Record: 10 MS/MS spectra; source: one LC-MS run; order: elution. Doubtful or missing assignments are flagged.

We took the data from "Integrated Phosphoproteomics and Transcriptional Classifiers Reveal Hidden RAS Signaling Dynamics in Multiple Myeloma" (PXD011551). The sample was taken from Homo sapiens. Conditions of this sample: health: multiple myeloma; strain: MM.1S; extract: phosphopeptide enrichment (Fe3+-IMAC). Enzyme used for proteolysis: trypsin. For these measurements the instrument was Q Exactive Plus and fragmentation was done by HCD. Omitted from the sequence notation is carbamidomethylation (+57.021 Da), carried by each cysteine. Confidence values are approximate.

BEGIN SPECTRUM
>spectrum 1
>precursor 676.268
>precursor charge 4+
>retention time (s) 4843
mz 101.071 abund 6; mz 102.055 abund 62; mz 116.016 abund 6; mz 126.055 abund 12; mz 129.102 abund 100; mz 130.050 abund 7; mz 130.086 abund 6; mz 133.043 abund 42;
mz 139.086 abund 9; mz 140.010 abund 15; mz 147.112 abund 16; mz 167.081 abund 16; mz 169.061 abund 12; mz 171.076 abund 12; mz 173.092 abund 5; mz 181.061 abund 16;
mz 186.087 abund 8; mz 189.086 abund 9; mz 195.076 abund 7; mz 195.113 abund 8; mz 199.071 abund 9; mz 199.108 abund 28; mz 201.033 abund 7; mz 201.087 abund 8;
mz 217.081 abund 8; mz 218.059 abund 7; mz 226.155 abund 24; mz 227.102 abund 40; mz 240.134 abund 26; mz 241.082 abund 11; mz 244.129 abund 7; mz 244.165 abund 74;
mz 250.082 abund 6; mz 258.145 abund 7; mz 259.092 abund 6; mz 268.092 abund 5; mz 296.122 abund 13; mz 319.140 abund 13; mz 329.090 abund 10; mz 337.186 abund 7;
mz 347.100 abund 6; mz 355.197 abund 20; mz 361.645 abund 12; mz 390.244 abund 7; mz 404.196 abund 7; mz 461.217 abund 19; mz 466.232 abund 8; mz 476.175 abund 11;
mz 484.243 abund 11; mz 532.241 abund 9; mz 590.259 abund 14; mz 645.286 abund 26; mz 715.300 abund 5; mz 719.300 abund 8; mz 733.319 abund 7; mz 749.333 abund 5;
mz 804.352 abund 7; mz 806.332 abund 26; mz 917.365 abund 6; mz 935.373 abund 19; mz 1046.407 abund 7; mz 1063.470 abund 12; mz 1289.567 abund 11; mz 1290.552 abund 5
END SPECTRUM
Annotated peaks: 129.102 = y1-H2O | 244.165 = y2 | 102.055 = a1 | 133.043 = imm(C(cam)) | 806.332 = y7 | 645.286 = y11++ | 226.155 = y2-H2O | 355.197 = PEK internal | 935.373 = y8 | 461.217 = y4 | 147.112 = y1 | 590.259 = y5 | 1063.470 = y9 | 1289.567 = y11 | 329.090 = EGC-H2O internal | 199.071 = b2-H2O | 189.086 = a2 | 532.241 = y9++ | 217.081 = b2 | 719.300 = y6 | 337.186 = PEK-H2O internal | 404.196 = y3 | 917.365 = y8-H2O | 130.086 = y1-NH3 | 347.100 = EGC internal
Candidates:
1. ESS[Phospho]PEKEAEEGCPEKESEEGCPK: 95%
Modified residues: phosphorylation on S3; Calculated monoisotopic mass: 2701.0408 Da; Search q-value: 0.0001; Protein's organism: Homo sapiens

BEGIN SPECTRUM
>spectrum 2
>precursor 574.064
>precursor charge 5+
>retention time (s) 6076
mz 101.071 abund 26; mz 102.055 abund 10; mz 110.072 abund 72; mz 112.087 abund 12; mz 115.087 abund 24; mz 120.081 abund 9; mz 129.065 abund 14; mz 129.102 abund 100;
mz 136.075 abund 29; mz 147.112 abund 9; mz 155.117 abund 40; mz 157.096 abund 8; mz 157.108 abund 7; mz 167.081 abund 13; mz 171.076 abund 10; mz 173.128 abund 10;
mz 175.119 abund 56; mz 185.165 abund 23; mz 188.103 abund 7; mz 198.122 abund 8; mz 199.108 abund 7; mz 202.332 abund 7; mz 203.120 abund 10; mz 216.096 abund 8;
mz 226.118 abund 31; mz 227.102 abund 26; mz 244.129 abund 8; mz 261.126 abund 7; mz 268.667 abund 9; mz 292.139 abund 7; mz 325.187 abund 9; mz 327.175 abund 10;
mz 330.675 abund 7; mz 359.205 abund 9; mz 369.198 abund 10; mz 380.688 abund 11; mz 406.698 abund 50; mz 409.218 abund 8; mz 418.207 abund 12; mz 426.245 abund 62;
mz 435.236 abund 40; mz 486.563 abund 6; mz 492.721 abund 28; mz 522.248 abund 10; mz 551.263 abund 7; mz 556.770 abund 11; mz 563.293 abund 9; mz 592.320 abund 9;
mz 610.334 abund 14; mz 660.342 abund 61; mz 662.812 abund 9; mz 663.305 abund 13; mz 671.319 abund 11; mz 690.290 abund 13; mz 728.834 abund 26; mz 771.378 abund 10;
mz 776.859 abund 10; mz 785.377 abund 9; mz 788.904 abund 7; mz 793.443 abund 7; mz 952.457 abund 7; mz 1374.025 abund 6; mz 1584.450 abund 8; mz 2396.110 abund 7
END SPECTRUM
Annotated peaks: 110.072 = imm(H) | 175.119 = y1 | 406.698 = y6++ | 492.721 = y8++ | 101.071 = imm(Q) | 728.834 = y12++ | 112.087 = imm(R-NH3) | 556.770 = y9++ | 671.319 = y11++ | 776.859 = y13-NH3++ | 522.248 = PGHMV internal | 359.205 = y3 | 662.812 = y11-NH3++ | 785.377 = y13++ | 292.139 = PGH internal | 157.108 = y1-H2O
Candidates:
1. IS[Phospho]SKS[Phospho]PGHMVILDQTKGDHCRPSR: 45%
2. ISS[Phospho]KS[Phospho]PGHMVILDQTKGDHCRPSR: 30%
3. IS[Phospho]S[Phospho]KSPGHMVILDQTKGDHCRPSR: 10%
The site of the modification is ambiguous.
Protein's organism: Homo sapiens

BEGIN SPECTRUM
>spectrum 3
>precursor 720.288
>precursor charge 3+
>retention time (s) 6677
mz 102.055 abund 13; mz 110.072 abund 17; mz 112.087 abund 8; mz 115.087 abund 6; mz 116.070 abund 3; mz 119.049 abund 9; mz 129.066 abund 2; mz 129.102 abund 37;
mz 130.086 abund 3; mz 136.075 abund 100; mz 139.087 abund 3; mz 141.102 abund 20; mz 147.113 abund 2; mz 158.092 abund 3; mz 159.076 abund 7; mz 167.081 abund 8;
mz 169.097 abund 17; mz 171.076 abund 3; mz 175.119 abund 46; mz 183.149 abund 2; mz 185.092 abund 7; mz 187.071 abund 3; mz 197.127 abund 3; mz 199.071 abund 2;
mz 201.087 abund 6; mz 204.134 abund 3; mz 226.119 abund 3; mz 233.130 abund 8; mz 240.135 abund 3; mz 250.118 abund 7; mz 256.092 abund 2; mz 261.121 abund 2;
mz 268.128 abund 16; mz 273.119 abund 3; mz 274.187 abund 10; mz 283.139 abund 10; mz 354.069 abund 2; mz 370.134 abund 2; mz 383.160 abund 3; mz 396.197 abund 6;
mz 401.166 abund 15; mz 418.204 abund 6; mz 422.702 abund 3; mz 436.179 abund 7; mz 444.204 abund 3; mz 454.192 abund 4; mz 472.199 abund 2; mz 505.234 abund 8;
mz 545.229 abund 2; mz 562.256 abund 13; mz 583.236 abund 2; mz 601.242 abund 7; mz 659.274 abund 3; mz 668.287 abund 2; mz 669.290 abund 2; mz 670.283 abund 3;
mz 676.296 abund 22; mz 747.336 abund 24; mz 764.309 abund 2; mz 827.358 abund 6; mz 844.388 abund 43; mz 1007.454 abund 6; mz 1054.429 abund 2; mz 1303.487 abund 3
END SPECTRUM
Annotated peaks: 136.075 = imm(Y) | 175.119 = y1 | 844.388 = y9 | 747.336 = y8 | 676.296 = y7 | 141.102 = PA-CO internal | 169.097 = PA internal | 401.166 = PSTD internal | 562.256 = y6 | 102.055 = imm(E) | 283.139 = PAN internal | 233.130 = YP-CO internal | 167.081 = PS-H2O internal | 505.234 = y5 | 112.087 = imm(R-NH3) | 185.092 = PS internal | 601.242 = PSTDAE internal | 159.076 = a2 | 418.204 = y4 | 1007.454 = y10 | 827.358 = y9-NH3 | 201.087 = AE internal | 454.192 = b5-H3PO4 | 158.092 = y1-NH3 | 422.702 = y9++ | 659.274 = y7-NH3 | 187.071 = b2 | 273.119 = y2-NH3 | 129.066 = GA internal | 261.121 = YP internal | 256.092 = b3-H3PO4 | 354.069 = b3 | 1054.429 = b11-H3PO4 | 545.229 = y6-NH3
Candidates:
1. DAS[Phospho]PTPSTDAEYPANGSGADR: 75%
2. DASPTPS[Phospho]TDAEYPANGSGADR: 10%
3. DASPT[Phospho]PSTDAEYPANGSGADR: 5%
4. DASPTPST[Phospho]DAEYPANGSGADR: 5%
The site of the modification is ambiguous.
Protein's organism: Homo sapiens

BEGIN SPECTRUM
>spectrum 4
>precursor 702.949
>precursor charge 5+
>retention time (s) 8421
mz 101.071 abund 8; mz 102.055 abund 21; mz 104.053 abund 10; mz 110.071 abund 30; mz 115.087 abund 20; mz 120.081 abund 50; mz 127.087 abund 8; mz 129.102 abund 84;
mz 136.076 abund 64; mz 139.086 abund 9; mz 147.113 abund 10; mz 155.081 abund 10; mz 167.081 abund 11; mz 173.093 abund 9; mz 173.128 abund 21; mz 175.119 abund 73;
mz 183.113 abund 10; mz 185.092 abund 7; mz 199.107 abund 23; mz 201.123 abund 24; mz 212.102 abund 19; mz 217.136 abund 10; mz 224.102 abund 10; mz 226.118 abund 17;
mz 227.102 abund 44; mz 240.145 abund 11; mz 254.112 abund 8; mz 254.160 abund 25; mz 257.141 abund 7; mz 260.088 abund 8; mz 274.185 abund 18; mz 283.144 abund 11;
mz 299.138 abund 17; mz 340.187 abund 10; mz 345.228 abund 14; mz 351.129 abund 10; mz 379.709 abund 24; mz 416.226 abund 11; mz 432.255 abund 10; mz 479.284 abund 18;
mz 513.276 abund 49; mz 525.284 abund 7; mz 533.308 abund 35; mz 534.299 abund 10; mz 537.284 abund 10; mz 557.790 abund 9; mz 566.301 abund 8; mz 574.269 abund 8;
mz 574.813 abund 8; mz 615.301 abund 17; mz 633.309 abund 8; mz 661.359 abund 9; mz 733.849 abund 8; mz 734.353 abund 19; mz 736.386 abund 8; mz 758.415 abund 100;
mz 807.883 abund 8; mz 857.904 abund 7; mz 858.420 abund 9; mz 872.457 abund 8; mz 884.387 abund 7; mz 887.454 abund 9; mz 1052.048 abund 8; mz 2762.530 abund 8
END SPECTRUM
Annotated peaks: 758.415 = y7 | 175.119 = y1 | 533.308 = y5 | 254.160 = b2 | 379.709 = y7++ | 102.055 = imm(E) | 274.185 = y2 | 479.284 = b4-H3PO4 | 615.301 = b11-NH3++ | 345.228 = y3 | 240.145 = b4-H3PO4++ | 432.255 = y4 | 340.187 = PEI internal | 661.359 = y6 | 101.071 = imm(Q) | 574.813 = b11-H3PO4++ | 574.269 = b10++ | 872.457 = y8 | 525.284 = b10-H3PO4++ | 857.904 = b15++
Candidates:
1. RPRS[Phospho]PGSNSKVPEIEVTVEGPNNNNPQTSAVR: 85%
2. anything else: 15%
Modified residues: phosphorylation on S4; Calculated monoisotopic mass: 3509.7012 Da; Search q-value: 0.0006; Protein's organism: Homo sapiens

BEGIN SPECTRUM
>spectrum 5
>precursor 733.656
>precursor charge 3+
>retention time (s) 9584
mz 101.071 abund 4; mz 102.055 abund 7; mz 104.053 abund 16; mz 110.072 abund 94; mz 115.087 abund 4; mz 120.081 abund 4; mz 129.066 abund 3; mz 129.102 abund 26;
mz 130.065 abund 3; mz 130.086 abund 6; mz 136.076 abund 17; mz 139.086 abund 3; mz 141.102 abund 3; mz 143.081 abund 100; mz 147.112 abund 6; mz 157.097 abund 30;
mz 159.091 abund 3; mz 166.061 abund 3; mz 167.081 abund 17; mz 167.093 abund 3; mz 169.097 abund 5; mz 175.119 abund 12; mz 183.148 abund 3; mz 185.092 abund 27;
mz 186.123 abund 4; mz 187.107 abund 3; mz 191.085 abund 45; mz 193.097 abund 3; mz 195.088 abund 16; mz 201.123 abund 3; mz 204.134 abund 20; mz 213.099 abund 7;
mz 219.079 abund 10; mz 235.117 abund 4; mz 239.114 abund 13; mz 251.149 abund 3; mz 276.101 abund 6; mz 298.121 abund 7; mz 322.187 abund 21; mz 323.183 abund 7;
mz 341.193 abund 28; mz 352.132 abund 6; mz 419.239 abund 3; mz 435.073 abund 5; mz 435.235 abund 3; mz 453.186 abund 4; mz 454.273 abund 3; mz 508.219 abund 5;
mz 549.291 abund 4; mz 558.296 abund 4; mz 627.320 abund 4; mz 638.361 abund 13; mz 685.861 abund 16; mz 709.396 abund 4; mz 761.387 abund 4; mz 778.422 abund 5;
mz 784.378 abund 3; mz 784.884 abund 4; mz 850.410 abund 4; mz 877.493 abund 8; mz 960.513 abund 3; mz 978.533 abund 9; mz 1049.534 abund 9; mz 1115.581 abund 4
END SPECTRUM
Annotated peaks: 110.072 = imm(H) | 191.085 = a2 | 157.097 = PS-CO internal | 341.193 = y3 | 185.092 = PS internal | 129.102 = y1-H2O | 204.134 = y2 | 136.076 = imm(Y) | 167.081 = PS-H2O internal | 195.088 = HG internal | 104.053 = imm(M) | 638.361 = y6 | 239.114 = TH internal | 219.079 = b2 | 978.533 = y10-H3PO4 | 877.493 = y9-H3PO4 | 323.183 = y3-H2O | 298.121 = b3-H2O | 276.101 = SMG internal | 130.086 = y1-NH3 | 352.132 = MGY internal | 147.112 = y1 | 778.422 = y8-H3PO4 | 169.097 = AP internal | 186.123 = y2-H2O | 709.396 = y7 | 558.296 = y11-H3PO4++ | 454.273 = y4 | 435.235 = PSLH internal | 167.093 = HG-CO internal | 201.123 = TV internal | 141.102 = AP-CO internal | 251.149 = LH internal | 187.107 = y2-NH3
Candidates:
1. SMPSMGYMTHTVS[Phospho]APSLHGK: 98%
Modified residues: phosphorylation on S13; Calculated monoisotopic mass: 2197.9360 Da; Protein's organism: Homo sapiens

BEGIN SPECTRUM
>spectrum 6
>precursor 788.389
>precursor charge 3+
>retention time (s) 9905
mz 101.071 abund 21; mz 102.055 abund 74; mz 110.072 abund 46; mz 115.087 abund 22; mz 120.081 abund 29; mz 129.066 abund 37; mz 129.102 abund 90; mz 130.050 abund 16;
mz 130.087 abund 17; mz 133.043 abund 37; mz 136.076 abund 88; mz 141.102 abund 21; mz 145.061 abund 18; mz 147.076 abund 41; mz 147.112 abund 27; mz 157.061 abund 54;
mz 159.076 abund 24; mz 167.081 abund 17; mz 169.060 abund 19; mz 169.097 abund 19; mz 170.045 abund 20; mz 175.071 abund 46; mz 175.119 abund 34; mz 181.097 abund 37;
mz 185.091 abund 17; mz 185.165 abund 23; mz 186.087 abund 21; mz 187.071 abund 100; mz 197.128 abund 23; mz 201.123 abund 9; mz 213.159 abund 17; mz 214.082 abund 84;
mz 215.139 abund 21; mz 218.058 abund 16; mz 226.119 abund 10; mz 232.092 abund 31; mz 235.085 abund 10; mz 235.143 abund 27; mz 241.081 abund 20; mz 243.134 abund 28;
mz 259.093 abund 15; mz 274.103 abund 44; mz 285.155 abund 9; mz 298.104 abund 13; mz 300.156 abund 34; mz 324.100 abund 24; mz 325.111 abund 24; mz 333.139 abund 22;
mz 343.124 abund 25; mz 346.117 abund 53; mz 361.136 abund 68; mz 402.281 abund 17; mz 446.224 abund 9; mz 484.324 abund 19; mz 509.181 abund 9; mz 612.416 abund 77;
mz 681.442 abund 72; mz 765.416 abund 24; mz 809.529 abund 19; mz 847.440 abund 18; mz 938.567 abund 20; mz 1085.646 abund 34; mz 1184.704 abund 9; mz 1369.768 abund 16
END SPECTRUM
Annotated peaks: 129.102 = y1-H2O | 136.076 = imm(Y) | 214.082 = b3-H2O | 612.416 = y5 | 102.055 = imm(E) | 681.442 = y6-H3PO4 | 361.136 = b4 | 157.061 = b2-H2O | 346.117 = CGQ internal | 175.071 = b2 | 274.103 = SGE internal | 147.076 = a2 | 133.043 = imm(C(cam)) | 1085.646 = y9-H3PO4 | 300.156 = GEI internal | 232.092 = b3 | 120.081 = imm(F) | 147.112 = y1 | 343.124 = b4-H2O | 765.416 = y13-H3PO4++ | 333.139 = a4 | 101.071 = imm(Q) | 938.567 = y8-H3PO4 | 809.529 = y7-H3PO4 | 402.281 = y3 | 130.087 = y1-NH3 | 285.155 = GQV internal | 509.181 = YCGQ internal | 1184.704 = y10-H3PO4
Candidates:
1. SSGEIVYCGQVFEKS[Phospho]PLRVK: 99%
Modified residues: phosphorylation on S15; Calculated monoisotopic mass: 2362.1392 Da; Protein's organism: Homo sapiens

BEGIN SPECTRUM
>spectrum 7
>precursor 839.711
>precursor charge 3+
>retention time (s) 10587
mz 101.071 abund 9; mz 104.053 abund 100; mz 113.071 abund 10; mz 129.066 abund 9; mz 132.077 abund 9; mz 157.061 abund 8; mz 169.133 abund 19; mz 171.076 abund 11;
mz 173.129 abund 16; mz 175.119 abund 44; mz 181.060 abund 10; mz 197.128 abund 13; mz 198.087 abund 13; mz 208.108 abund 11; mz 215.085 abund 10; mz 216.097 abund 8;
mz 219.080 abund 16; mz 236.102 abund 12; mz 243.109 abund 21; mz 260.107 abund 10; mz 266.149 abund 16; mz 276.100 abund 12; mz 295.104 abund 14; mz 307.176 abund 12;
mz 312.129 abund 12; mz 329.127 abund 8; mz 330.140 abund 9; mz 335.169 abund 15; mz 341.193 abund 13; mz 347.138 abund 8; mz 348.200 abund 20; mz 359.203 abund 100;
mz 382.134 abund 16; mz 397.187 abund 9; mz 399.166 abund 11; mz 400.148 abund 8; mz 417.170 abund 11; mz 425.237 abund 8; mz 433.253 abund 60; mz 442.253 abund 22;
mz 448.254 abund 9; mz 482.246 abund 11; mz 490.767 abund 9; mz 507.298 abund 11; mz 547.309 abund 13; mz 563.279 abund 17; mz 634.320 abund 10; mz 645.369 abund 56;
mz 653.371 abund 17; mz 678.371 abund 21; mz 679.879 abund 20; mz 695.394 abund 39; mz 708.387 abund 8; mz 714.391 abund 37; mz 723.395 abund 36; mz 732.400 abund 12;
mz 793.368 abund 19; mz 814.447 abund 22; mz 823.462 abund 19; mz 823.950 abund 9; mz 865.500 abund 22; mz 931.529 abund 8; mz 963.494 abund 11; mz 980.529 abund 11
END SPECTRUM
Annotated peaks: 359.203 = y3 | 104.053 = imm(M) | 433.253 = y8-H3PO4++ | 645.369 = y12-H3PO4++ | 175.119 = y1 | 695.394 = y6-H3PO4 | 865.500 = y8-H3PO4 | 243.109 = NQ internal | 348.200 = y6-H3PO4++ | 793.368 = y6 | 169.133 = PV-CO internal | 219.080 = MS internal | 197.128 = PV internal | 547.309 = y10-H3PO4++ | 341.193 = y3-H2O | 732.400 = y14-H3PO4++ | 312.129 = SNQ-H2O internal | 276.100 = GMS internal | 482.246 = y8++ | 417.170 = SSNQ internal | 980.529 = y9-H3PO4 | 260.107 = b3 | 129.066 = b2 | 330.140 = SNQ internal | 397.187 = y6++ | 490.767 = y9-H3PO4++ | 101.071 = a2 | 425.237 = PVLD internal | 329.127 = b4-H2O | 347.138 = b4
Candidates:
1. AGMSSNQS[Phospho]ISSPVLDAVPRT[Phospho]PSR: 40%
2. AGMSS[Phospho]NQSISSPVLDAVPRT[Phospho]PSR: 30%
3. AGMSSNQSISS[Phospho]PVLDAVPRT[Phospho]PSR: 10%
4. AGMS[Phospho]SNQSISSPVLDAVPRT[Phospho]PSR: 5%
The site of the modification is ambiguous.
Protein's organism: Homo sapiens

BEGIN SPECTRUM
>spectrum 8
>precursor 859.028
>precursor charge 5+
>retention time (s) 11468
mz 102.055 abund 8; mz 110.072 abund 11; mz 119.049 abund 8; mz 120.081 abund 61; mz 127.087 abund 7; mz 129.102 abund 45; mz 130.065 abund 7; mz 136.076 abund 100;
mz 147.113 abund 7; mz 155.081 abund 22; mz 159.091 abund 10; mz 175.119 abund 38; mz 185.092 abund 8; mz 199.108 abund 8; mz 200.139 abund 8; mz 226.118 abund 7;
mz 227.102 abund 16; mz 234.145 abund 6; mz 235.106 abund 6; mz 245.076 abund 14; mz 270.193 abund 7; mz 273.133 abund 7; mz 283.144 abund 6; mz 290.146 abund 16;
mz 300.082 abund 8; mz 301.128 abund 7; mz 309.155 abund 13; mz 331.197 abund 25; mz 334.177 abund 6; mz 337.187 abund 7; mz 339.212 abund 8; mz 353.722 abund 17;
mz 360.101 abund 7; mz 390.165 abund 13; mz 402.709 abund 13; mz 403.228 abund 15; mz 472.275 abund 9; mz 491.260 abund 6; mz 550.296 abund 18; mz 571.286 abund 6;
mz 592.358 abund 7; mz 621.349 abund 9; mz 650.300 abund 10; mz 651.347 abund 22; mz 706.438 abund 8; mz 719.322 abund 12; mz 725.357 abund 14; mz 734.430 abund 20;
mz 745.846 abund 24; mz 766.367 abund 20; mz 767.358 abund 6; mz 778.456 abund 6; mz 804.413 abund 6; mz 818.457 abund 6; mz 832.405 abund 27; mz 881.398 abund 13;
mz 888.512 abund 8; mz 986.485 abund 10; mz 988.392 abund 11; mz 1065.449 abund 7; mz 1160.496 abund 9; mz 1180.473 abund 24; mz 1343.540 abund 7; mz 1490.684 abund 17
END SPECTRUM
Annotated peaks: 136.076 = imm(Y) | 129.102 = y1-H2O | 832.405 = b7-H3PO4 | 331.197 = y3 | 745.846 = y13++ | 1490.684 = y13 | 725.357 = y6 | 390.165 = PEY internal | 309.155 = PGPG internal | 719.322 = b6-H3PO4 | 110.072 = imm(H) | 650.300 = b5 | 986.485 = b9-H3PO4 | 102.055 = imm(E) | 339.212 = b3-H3PO4 | 147.113 = y1 | 127.087 = b2-NH3++ | 270.193 = b2 | 592.358 = PRPLQ internal | 334.177 = YVA internal | 234.145 = y2
Candidates:
1. RLS[Phospho]NVS[Phospho]LPGPGLSVPRPLQPEYVALPSEESHVHQEPSK: 90%
Modified residues: phosphorylation on S3 and phosphorylation on S6; Calculated monoisotopic mass: 4290.0876 Da; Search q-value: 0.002; Protein's organism: Homo sapiens

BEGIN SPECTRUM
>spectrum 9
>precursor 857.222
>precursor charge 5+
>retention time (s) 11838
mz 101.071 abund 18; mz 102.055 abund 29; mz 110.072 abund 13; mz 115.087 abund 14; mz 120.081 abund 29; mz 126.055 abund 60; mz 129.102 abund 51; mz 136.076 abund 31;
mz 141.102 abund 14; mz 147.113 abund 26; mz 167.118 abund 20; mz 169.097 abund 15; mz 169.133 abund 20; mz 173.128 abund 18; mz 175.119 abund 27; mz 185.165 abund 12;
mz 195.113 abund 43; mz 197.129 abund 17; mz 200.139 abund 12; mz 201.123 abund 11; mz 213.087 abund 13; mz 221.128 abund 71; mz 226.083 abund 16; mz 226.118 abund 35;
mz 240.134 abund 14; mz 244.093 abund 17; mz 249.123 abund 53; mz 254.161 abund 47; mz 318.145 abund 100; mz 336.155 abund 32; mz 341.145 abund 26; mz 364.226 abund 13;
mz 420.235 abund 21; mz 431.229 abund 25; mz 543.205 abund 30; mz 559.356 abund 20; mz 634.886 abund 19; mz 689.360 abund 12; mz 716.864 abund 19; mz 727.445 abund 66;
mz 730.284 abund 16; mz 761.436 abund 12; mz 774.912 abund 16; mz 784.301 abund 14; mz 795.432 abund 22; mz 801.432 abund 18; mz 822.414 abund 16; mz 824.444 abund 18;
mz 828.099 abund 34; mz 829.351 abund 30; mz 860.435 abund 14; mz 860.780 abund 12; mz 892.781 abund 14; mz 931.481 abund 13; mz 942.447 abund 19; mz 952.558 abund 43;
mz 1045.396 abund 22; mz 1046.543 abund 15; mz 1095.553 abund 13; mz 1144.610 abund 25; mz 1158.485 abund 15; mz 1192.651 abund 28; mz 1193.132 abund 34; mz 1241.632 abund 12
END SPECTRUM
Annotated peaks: 318.145 = b3-H2O | 221.128 = a2 | 727.445 = y7 | 249.123 = b2 | 952.558 = y9 | 336.155 = b3 | 543.205 = PQDSD internal | 120.081 = imm(F) | 102.055 = imm(E) | 175.119 = y1 | 341.145 = PQD internal | 431.229 = b4-H2O | 559.356 = y5 | 101.071 = imm(Q) | 824.444 = y15-H3PO4++ | 774.912 = y14-H3PO4++ | 860.435 = y23+++ | 240.134 = PAA internal | 892.781 = y24+++ | 364.226 = y7++ | 1241.632 = y22++
Candidates:
1. TFSIPQDSDSATENIPPPPVSNLEVNQERS[Phospho]PQPAAVLTR: 90%
Modified residues: phosphorylation on S30; Calculated monoisotopic mass: 4281.0591 Da; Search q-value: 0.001; Protein's organism: Homo sapiens

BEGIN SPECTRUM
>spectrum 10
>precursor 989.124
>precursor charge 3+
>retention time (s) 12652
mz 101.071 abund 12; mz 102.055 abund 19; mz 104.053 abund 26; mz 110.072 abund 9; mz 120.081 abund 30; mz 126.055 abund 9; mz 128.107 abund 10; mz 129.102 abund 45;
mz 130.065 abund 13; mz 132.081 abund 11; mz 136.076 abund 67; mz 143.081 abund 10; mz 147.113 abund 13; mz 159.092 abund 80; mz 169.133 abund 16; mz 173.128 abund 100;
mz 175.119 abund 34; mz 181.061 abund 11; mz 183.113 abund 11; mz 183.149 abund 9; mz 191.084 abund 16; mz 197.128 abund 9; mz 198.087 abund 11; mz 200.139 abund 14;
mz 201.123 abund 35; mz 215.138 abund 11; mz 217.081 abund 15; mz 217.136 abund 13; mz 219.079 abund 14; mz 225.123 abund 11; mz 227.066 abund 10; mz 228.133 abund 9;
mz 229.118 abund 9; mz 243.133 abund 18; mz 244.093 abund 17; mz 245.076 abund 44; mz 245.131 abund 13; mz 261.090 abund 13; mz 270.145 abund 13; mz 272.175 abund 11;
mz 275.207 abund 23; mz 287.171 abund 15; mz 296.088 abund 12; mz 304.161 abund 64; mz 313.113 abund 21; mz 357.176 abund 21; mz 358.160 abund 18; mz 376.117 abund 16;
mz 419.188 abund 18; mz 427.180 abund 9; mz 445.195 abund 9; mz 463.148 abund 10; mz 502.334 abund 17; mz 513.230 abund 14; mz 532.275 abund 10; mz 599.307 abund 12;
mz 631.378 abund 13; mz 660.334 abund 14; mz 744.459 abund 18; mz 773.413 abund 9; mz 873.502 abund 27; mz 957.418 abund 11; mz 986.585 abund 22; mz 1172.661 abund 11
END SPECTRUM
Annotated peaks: 173.128 = a2 | 159.092 = imm(W) | 136.076 = imm(Y) | 129.102 = y1-H2O | 201.123 = b2 | 873.502 = y7 | 104.053 = imm(M) | 275.207 = y2 | 986.585 = y8 | 357.176 = LEN internal | 102.055 = imm(E) | 358.160 = LDE internal | 744.459 = y6 | 502.334 = y4 | 376.117 = MED internal | 513.230 = b5-H3PO4 | 270.145 = b3-H3PO4 | 147.113 = y1 | 631.378 = y5 | 101.071 = imm(Q) | 957.418 = b9-H3PO4 | 183.113 = b2-H2O | 1172.661 = y9 | 463.148 = SMED internal | 445.195 = SLDE internal
Candidates:
1. SIS[Phospho]QDSLDELSMEDYWIELENIKK: 45%
2. S[Phospho]ISQDSLDELSMEDYWIELENIKK: 25%
3. SISQDSLDELS[Phospho]MEDYWIELENIKK: 10%
4. SISQDS[Phospho]LDELSMEDYWIELENIKK: 10%
The site of the modification is ambiguous.
Protein's organism: Homo sapiens